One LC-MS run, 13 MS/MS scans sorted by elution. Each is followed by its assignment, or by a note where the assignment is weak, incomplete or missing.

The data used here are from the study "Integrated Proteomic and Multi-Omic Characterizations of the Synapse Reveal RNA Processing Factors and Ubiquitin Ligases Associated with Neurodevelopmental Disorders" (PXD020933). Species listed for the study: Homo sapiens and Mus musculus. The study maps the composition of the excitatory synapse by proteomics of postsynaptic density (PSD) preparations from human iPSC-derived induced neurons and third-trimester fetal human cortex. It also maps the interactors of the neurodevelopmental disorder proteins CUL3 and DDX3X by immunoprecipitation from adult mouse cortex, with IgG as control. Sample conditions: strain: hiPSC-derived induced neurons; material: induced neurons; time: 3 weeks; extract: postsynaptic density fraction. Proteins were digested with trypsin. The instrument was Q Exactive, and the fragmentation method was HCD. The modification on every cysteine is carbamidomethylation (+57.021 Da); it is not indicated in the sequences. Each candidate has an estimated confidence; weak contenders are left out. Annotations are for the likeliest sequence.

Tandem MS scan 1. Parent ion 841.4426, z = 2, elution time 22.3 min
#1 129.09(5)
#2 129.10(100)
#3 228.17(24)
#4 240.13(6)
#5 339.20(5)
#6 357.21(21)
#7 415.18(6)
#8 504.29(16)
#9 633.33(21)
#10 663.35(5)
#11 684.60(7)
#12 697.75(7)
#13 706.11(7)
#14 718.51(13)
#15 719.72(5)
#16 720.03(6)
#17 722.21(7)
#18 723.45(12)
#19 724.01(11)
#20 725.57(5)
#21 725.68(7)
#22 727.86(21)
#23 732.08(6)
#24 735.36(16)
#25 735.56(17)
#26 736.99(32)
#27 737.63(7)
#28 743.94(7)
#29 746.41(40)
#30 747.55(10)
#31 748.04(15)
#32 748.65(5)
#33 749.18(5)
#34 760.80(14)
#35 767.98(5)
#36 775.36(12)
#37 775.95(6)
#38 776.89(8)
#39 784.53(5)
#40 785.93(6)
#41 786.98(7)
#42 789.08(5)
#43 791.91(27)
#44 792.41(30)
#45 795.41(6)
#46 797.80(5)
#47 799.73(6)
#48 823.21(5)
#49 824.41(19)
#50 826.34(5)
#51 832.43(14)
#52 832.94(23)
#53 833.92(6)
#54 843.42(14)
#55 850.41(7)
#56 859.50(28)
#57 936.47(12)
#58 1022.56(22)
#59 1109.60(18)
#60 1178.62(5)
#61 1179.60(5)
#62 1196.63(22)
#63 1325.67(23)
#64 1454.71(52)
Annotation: 129.10 [y1-H2O+], 228.17 [b2+], 339.20 [b3-H2O+], 357.21 [b3+], 504.29 [y4+], 633.33 [y5+], 727.86 [y12++], 746.41 [y6+], 791.91 [y13++], 792.41 [y13++ M+1], 832.43 [p-H2O++], 832.94 [p-NH3++], 859.50 [y7+], 936.47 [b8+], 1022.56 [y8+], 1109.60 [y9+], 1178.62 [y10-H2O+], 1179.60 [y10-NH3+], 1196.63 [y10+], 1325.67 [y11+], 1454.71 [y12+]
Putative peptide: VKEESSYILESNRK
Confidence: low, 50%
Other contenders: VKEESSYLLESNRK (low, 50%)
I/L variants: identical fragment masses.
Neutral mass: 1680.871 Da

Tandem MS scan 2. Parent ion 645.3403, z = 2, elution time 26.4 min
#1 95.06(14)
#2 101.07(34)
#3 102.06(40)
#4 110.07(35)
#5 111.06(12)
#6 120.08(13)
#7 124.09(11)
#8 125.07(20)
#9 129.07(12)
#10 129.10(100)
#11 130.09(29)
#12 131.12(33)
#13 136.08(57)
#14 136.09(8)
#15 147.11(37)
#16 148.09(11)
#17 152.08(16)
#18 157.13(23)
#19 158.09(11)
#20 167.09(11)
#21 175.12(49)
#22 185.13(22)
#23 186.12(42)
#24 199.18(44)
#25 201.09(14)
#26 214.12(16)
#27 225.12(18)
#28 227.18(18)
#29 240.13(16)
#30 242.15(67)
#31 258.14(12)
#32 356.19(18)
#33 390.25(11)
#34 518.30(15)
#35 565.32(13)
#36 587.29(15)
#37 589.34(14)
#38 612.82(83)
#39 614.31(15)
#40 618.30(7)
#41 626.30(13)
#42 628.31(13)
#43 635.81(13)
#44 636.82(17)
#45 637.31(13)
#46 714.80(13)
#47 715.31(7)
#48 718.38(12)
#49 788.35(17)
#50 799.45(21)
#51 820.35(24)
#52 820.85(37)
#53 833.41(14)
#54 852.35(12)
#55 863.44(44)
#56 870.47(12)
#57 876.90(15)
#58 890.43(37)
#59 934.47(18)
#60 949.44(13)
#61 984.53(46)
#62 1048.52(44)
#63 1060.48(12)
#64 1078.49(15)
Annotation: 101.07 [Q immonium], 158.09 [y1-NH3+], 175.12 [y1+], 225.12 [b2-NH3+], 242.15 [b2+], 356.19 [b3+], 628.31 [b7+], 636.82 [p-NH3++], 799.45 [y8-CH4SO+], 863.44 [y8+], 934.47 [y9+], 984.53 [y10-CH4SO+], 1048.52 [y10+]
Putative peptide: IQNAGGSVM(ox)IQR
Confidence: fairly high, 90%
Calculated mass: 1288.6558 Da
Share of listed intensity explained: 26%
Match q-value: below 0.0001
Neutral mass: 1288.666 Da

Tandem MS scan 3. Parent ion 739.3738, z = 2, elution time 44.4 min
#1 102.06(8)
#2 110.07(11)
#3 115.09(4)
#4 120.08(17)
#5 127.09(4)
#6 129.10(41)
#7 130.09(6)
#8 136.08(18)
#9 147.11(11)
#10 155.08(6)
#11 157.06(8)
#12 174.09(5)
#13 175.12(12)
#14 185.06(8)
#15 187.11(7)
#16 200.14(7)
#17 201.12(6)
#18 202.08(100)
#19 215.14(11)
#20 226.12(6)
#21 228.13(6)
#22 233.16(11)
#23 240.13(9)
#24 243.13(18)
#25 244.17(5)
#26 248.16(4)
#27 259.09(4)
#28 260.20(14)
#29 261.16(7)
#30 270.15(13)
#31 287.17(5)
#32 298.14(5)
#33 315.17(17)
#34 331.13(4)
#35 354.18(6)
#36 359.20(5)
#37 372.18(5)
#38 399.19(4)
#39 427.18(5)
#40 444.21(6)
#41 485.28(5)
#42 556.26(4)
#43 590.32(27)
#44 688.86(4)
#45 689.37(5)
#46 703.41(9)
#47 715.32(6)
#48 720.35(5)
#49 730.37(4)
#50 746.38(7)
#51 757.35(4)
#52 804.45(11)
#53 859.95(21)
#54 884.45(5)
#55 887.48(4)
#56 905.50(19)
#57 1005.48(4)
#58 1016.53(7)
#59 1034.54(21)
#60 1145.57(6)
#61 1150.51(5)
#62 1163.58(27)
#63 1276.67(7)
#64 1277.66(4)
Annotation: 102.06 [E immonium], 175.12 [y1+], 287.17 [a3+], 298.14 [b3-NH3+], 315.17 [b3+], 730.37 [p-H2O++], 887.48 [b8+], 1145.57 [b10+], 1163.58 [y10+]
Putative peptide: NTVM(ox)GRVLEEASR
Confidence: medium, 80%
Neutral mass: 1476.733 Da

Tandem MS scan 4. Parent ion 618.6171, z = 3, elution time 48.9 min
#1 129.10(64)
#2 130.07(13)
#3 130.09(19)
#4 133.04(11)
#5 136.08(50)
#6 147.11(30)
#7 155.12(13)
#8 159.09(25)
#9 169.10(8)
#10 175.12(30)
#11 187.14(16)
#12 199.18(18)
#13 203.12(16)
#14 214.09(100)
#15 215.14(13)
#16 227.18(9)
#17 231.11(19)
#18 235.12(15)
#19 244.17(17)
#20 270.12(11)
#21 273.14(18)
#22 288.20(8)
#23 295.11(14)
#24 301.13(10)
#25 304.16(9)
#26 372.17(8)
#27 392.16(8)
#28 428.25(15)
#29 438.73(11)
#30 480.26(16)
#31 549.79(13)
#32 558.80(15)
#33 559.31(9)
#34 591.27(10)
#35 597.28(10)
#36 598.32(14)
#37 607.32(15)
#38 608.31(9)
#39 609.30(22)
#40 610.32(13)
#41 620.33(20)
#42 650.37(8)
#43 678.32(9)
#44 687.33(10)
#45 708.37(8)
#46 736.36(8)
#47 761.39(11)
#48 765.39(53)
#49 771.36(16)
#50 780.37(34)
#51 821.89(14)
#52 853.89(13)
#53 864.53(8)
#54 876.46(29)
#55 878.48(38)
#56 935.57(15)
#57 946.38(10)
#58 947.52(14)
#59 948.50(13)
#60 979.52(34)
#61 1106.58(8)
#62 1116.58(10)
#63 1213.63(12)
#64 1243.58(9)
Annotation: 133.04 [C(cam) immonium], 175.12 [y1+], 231.11 [b2-CH4SO+], 295.11 [b2+], 480.26 [y4+], 549.79 [y10-H2O++], 558.80 [y10++], 597.28 [p-CH4SO+++], 598.32 [y11-H2O++], 607.32 [y11++], 609.30 [y5+], 687.33 [y12++], 708.37 [y6+], 765.39 [y7+], 771.36 [y14-H2O++], 780.37 [y14++], 821.89 [y15-CH4SO++], 853.89 [y15++], 878.48 [y8+], 979.52 [y9+], 1116.58 [y10+], 1213.63 [y11+]
Putative peptide: FM(ox)ADCPHTIGVEFGTR
Confidence: high, 99%
Calculated mass: 1852.8236 Da
Share of listed intensity explained: 37%
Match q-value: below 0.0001
Neutral mass: 1852.829 Da

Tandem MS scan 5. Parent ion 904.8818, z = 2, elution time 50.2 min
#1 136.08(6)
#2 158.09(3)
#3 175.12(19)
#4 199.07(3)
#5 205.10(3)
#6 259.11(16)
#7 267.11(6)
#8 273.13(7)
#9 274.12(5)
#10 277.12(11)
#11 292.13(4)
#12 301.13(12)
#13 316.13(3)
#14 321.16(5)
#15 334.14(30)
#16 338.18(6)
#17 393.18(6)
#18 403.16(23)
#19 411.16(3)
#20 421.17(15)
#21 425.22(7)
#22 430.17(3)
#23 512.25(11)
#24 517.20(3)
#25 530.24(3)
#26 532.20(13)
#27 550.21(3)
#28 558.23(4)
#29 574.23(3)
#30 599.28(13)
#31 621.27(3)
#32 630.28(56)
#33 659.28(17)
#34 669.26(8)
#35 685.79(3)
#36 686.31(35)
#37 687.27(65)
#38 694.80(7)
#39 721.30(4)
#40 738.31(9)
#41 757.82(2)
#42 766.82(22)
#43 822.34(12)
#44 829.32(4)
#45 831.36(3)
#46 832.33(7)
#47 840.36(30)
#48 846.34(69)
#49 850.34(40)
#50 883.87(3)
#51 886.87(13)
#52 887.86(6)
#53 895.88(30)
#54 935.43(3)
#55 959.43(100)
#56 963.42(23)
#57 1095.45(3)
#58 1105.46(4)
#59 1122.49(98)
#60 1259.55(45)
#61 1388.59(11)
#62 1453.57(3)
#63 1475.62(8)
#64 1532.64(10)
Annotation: 136.08 [Y immonium], 158.09 [y1-NH3+], 175.12 [y1+], 205.10 [FG internal], 259.11 [b2-H2O+], 267.11 [EH internal], 273.13 [HY-CO internal], 274.12 [FGS-H2O internal], 277.12 [b2+], 292.13 [FGS internal], 301.13 [HY internal], 316.13 [b3-H2O+], 321.16 [y2-NH3+], 334.14 [b3+], 338.18 [y2+], 393.18 [a4+], 403.16 [b4-H2O+], 411.16 [GSEH internal], 421.17 [b4+], 425.22 [y3+], 430.17 [EHY internal], 512.25 [y4+], 517.20 [SEHY internal], 532.20 [b5-H2O+], 550.21 [b5+], 599.28 [y5+], 621.27 [y10-H2O++], 630.28 [y10++], 659.28 [a6+], 669.26 [b6-H2O+], 685.79 [y11-H2O++], 686.31 [y6+], 687.27 [b6+], 694.80 [y11++], 738.31 [y12++], 757.82 [y13-H2O++], 766.82 [y13++], 822.34 [a7+], 831.36 [y14-H2O++], 832.33 [b7-H2O+], 840.36 [y14++], 846.34 [y7+], 850.34 [b7+], 895.88 [p-H2O++], 935.43 [a8+], 959.43 [y8+], 963.42 [b8+], 1122.49 [y9+], 1259.55 [y10+], 1388.59 [y11+], 1453.57 [b13-H2O+], 1475.62 [y12+], 1532.64 [y13+]
Putative peptide: (ac)-SFGSEHYLCSSSSYR
Confidence: high, 99%
Calculated mass: 1807.7472 Da
Share of listed intensity explained: 95%
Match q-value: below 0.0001
Neutral mass: 1807.749 Da

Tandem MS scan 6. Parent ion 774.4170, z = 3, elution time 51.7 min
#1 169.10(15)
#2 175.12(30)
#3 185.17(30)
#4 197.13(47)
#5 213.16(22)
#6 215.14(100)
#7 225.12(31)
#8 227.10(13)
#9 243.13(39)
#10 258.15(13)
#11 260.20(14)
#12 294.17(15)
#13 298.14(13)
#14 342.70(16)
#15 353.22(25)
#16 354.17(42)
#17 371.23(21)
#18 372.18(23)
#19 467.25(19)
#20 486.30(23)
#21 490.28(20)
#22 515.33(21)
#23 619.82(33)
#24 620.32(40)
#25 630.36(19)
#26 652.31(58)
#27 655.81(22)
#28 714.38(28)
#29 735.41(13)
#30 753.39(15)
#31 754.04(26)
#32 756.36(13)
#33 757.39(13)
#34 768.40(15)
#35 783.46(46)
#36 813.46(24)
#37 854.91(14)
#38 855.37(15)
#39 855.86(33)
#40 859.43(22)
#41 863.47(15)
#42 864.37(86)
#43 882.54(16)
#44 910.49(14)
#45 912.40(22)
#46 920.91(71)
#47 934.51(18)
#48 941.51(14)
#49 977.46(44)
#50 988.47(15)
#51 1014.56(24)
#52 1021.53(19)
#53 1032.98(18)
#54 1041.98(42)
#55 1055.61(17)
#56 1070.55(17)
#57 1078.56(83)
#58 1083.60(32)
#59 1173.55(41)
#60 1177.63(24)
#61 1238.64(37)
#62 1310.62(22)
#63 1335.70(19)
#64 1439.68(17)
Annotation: 260.20 [y2+], 294.17 [b5++], 298.14 [PAE internal], 342.70 [b6++], 353.22 [PVVG internal], 371.23 [y3-H2O+], 486.30 [y4+], 490.28 [b4+], 619.82 [y11++], 714.38 [y6+], 768.40 [p-H2O+++], 783.46 [b7+], 813.46 [y7+], 859.43 [y17-NH3++], 941.51 [y8+], 1070.55 [y9+], 1083.60 [b11+], 1238.64 [y11+]
Putative peptide: GRYLPPVVGGSPAEQVNNPELK
Confidence: high, 99%
Calculated mass: 2320.2175 Da
Share of listed intensity explained: 24%
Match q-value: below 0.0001
Neutral mass: 2320.229 Da

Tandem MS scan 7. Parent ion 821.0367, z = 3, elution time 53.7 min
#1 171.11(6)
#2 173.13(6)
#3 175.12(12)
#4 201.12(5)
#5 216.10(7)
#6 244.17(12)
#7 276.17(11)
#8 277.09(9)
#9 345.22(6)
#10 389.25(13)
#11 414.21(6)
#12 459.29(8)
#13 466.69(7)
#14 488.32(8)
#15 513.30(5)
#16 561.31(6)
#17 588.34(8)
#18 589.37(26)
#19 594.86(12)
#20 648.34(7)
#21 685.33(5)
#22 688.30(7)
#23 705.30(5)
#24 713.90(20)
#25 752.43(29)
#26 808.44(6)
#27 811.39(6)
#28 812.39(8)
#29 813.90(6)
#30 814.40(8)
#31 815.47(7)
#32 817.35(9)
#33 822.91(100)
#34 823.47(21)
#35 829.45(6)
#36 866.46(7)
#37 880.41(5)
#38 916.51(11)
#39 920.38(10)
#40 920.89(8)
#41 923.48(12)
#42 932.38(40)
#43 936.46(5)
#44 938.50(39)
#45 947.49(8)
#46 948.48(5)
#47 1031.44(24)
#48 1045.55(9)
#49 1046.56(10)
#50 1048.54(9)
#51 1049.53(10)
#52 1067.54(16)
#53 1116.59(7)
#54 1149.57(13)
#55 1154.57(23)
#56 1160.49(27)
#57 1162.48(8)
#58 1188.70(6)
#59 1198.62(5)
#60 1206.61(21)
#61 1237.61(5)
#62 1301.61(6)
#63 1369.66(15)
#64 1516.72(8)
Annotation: 173.13 [TV-CO internal], 175.12 [y1+], 201.12 [TV internal], 276.17 [y2+], 277.09 [EM(ox) internal], 389.25 [y3+], 466.69 [b7++], 488.32 [y4+], 589.37 [y5+], 688.30 [b5+], 752.43 [y6+], 817.35 [b6+], 823.47 [y7+], 932.38 [b7+], 938.50 [y8+], 1031.44 [b8+], 1049.53 [y9-H2O+], 1067.54 [y9+], 1154.57 [y10+], 1160.49 [b9+], 1237.61 [y11-CH4SO+], 1301.61 [y11+]
Putative peptide: IRCEEEDVEM(ox)SEDAYTVLTR
Confidence: high, 99%
Calculated mass: 2460.0785 Da
Share of listed intensity explained: 44%
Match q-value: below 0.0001
Neutral mass: 2460.088 Da

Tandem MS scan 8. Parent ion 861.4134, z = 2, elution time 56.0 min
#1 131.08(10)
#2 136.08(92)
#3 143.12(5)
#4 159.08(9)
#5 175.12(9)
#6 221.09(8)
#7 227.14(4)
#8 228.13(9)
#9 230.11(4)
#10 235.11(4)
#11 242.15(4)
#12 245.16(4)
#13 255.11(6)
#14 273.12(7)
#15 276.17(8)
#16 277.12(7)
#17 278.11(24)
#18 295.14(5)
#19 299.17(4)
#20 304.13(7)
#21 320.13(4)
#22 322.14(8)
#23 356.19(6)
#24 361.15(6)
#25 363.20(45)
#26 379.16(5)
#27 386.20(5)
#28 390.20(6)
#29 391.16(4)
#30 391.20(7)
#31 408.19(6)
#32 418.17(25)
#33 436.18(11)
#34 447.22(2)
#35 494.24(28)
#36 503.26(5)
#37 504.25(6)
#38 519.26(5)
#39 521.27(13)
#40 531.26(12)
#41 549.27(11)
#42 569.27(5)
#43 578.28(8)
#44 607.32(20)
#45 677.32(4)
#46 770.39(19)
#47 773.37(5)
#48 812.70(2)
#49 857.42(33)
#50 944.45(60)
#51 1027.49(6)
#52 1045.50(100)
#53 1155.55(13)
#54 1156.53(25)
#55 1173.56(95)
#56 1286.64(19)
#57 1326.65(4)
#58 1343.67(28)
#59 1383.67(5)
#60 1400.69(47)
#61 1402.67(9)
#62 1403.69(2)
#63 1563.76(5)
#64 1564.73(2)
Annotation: 131.08 [a2+], 136.08 [Y immonium], 159.08 [b2+], 175.12 [y1+], 221.09 [YG internal], 228.13 [GGL internal], 230.11 [QT internal], 235.11 [AY internal], 242.15 [LQ internal], 276.17 [y2+], 278.11 [YGG internal], 299.17 [GLQ internal], 304.13 [b3-H2O+], 320.13 [MST internal], 322.14 [b3+], 356.19 [GGLQ internal], 361.15 [b4-H2O+], 363.20 [y3+], 379.16 [b4+], 408.19 [a5+], 418.17 [b5-H2O+], 436.18 [b5+], 494.24 [y4+], 521.27 [a6+], 531.26 [b6-H2O+], 549.27 [b6+], 578.28 [y10-H2O++], 607.32 [y5+], 677.32 [b7+], 770.39 [y6+], 773.37 [y14-H2O++], 857.42 [y7+], 944.45 [y8+], 1027.49 [y9-H2O+], 1045.50 [y9+], 1155.55 [y10-H2O+], 1156.53 [y10-NH3+], 1173.56 [y10+], 1286.64 [y11+], 1343.67 [y12+], 1383.67 [y13-NH3+], 1400.69 [y13+], 1563.76 [y14+]
Putative peptide: SAYGGLQTSSYLMSTR
Confidence: high, 99%
Calculated mass: 1720.8090 Da
Share of listed intensity explained: 89%
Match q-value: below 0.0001
Neutral mass: 1720.812 Da

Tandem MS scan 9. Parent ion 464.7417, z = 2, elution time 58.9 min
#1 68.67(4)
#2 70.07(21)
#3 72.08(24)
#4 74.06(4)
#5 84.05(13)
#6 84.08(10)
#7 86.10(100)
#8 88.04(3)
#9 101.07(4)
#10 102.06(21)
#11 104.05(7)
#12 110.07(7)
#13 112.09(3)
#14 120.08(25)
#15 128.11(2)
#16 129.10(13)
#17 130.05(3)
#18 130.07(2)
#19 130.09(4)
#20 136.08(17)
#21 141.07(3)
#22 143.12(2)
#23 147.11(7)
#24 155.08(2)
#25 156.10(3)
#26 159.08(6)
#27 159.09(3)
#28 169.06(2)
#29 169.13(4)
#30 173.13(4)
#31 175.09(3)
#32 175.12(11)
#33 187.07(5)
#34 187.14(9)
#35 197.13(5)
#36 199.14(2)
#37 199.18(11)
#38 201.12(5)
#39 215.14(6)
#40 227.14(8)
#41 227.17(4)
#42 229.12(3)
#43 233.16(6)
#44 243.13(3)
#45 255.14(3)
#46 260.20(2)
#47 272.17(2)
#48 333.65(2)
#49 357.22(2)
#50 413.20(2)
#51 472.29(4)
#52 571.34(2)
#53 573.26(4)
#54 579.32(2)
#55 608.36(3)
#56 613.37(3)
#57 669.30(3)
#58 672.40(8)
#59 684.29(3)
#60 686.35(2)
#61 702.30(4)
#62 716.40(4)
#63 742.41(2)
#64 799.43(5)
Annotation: 70.07 [P immonium], 84.05 [E-H2O immonium], 86.10 [L/I immonium], 88.04 [D immonium], 102.06 [a1+], 112.09 [R-NH3 immonium], 175.12 [y1+], 215.14 [a2+], 243.13 [b2+], 686.35 [y6+], 799.43 [y7+]
Putative peptide: ELDPEGLR
Confidence: low, 45%
Neutral mass: 927.469 Da

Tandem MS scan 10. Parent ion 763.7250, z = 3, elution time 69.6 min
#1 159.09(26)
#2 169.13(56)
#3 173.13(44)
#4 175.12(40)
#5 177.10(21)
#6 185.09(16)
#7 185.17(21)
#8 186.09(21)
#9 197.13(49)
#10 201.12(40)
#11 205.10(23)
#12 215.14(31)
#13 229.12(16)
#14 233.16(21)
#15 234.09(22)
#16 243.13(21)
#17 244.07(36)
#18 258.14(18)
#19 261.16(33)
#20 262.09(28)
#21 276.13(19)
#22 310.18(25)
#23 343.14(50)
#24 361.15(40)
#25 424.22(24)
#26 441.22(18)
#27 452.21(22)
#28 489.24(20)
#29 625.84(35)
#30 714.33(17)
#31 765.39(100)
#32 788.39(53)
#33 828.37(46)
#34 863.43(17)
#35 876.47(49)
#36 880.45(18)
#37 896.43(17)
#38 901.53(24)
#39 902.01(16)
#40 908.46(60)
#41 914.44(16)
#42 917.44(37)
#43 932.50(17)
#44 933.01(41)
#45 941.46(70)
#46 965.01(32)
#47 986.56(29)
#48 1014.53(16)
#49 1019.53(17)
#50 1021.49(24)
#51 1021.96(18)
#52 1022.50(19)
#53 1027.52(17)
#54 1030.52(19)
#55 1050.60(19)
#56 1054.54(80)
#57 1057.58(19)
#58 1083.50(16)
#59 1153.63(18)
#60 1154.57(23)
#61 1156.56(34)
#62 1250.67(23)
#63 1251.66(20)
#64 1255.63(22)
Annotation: 175.12 [y1+], 234.09 [a2+], 244.07 [b2-H2O+], 262.09 [b2+], 343.14 [b3-H2O+], 361.15 [b3+], 714.33 [b8-H2O+], 876.47 [y17-CH4SO++], 908.46 [y17++], 933.01 [y18-CH4SO++], 965.01 [y18++], 1014.53 [y19++], 1022.50 [b19++]
Putative peptide: CTVIGGSGFLGQHM(ox)VEQLLAR
Confidence: fairly high, 90%
Calculated mass: 2288.1406 Da
Share of listed intensity explained: 24%
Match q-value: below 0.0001
Neutral mass: 2288.153 Da

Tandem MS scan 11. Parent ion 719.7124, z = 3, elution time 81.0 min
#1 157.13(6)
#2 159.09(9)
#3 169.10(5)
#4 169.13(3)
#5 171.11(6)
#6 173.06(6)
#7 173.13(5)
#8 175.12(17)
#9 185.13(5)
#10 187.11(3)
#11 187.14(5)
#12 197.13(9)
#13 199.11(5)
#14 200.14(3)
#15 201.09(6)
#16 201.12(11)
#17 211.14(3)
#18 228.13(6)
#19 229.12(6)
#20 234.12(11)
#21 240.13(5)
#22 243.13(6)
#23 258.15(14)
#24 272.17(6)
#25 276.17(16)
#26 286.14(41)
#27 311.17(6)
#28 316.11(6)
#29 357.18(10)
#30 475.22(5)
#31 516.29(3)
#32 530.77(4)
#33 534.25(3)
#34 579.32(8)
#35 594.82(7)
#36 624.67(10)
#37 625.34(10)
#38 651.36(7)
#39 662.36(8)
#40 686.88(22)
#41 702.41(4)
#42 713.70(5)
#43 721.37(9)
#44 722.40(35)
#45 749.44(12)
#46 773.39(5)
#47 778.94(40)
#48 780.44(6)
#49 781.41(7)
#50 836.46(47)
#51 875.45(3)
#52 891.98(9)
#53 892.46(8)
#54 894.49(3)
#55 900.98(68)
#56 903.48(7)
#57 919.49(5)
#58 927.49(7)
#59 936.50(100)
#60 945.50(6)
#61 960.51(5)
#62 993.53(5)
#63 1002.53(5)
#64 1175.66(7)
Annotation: 157.13 [LA-CO internal], 171.11 [GL internal], 173.06 [b2+], 175.12 [y1+], 185.13 [LA internal], 201.09 [AE internal], 201.12 [DL-CO internal], 229.12 [DL internal], 243.13 [LE internal], 258.15 [a3+], 276.17 [y2+], 286.14 [b3+], 316.11 [AED internal], 357.18 [b4+], 534.25 [y4+], 594.82 [y9++], 624.67 [y16+++], 651.36 [y10++], 662.36 [y17+++], 686.88 [y11++], 713.70 [p-H2O+++], 722.40 [y12++], 778.94 [y13++], 836.46 [y14++], 891.98 [y15-H2O++], 892.46 [y15-NH3++], 900.98 [y15++], 927.49 [y16-H2O++], 936.50 [y16++]
Putative peptide: DGLAEDLAALKQRLEEETR
Confidence: high, 99%
Calculated mass: 2156.1073 Da
Share of listed intensity explained: 72%
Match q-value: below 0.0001
Neutral mass: 2156.115 Da

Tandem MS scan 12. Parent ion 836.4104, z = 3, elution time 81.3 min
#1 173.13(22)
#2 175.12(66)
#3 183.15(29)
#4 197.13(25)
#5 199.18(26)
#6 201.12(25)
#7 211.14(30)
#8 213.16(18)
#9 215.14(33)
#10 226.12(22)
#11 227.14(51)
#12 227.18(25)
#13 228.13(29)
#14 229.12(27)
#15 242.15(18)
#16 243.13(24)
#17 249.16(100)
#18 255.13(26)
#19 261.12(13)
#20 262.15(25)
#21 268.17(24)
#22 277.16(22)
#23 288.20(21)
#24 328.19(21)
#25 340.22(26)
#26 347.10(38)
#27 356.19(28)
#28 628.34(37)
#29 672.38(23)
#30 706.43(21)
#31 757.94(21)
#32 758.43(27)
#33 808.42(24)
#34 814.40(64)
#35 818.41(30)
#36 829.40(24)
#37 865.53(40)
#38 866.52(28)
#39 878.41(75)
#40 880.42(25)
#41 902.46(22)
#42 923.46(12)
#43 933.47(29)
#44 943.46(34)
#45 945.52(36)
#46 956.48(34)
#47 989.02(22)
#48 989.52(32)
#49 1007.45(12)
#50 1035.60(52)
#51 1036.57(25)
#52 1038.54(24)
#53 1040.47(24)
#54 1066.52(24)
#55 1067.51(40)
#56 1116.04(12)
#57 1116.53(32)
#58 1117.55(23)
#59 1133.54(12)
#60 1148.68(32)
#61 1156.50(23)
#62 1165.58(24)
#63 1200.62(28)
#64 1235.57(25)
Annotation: 249.16 [a2+], 277.16 [b2+], 1035.60 [y8+], 1116.04 [y18++], 1116.53 [y18++ M+1], 1148.68 [y9+]
Putative peptide: YLCDAYQCADVIWQYGLLKK
Confidence: low, 60%
Neutral mass: 2506.209 Da

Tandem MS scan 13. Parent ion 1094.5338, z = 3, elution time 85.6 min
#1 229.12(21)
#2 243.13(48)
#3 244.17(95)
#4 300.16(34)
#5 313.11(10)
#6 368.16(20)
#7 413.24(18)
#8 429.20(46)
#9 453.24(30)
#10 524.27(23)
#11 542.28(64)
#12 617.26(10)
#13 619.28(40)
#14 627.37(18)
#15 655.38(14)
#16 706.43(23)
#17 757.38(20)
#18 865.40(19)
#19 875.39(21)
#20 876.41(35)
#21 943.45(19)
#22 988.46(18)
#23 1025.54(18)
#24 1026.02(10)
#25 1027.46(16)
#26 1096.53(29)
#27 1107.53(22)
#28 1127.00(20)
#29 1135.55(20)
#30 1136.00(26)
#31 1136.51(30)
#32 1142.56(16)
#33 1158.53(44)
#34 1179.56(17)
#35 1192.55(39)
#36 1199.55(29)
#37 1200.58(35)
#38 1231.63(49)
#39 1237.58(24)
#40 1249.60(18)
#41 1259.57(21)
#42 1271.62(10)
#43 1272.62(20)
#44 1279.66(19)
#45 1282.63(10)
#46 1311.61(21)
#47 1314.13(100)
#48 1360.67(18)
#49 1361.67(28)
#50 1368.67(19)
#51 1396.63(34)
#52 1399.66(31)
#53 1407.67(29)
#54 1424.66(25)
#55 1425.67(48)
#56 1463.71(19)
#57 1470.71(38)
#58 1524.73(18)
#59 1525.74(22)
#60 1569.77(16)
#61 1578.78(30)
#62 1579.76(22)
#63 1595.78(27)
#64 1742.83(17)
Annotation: 243.13 [b2+], 244.17 [y2+], 300.16 [LDA internal], 413.24 [LLDA internal], 453.24 [b4-H2O+], 524.27 [b5-H2O+], 542.28 [b5+], 655.38 [b6+], 1142.56 [y20++], 1231.63 [y11+], 1314.13 [y23++], 1361.67 [y24-H2O++], 1368.67 [y12+], 1463.71 [y26++], 1470.71 [b13+]
Putative peptide: ELLDALPMDAYTHGCILHPELTTDSMIPK
Confidence: fairly high, 90%
Calculated mass: 3280.5818 Da
Share of listed intensity explained: 34%
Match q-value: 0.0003
Neutral mass: 3280.580 Da